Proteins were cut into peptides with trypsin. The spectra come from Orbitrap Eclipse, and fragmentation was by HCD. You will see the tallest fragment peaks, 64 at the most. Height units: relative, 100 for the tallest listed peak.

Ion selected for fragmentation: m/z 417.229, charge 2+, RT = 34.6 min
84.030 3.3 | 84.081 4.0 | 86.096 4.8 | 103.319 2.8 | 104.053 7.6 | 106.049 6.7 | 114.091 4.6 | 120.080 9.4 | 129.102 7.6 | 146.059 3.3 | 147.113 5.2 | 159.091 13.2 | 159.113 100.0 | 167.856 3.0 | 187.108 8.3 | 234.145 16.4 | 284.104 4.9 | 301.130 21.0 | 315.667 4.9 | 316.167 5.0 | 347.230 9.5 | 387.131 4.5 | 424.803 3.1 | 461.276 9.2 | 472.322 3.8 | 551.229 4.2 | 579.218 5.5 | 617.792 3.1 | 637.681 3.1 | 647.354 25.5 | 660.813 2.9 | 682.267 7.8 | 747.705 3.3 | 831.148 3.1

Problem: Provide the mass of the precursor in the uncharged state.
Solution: By the relation M = (m/z − 1.00728) × 2, M is 832.443 Da.

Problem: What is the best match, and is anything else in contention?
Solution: SVWNLSK (98%)

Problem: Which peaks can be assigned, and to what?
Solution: 84.081 immonium K-NH3 | 86.096 immonium L/I | 129.102 y1-H2O | 147.113 y1 | 159.091 immonium W | 159.113 a2 | 187.108 b2 | 234.145 y2 | 301.130 internal-WN | 315.667 y5-NH3 2+ | 347.230 y3 | 461.276 y4 | 647.354 y5

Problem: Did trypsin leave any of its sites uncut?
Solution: None.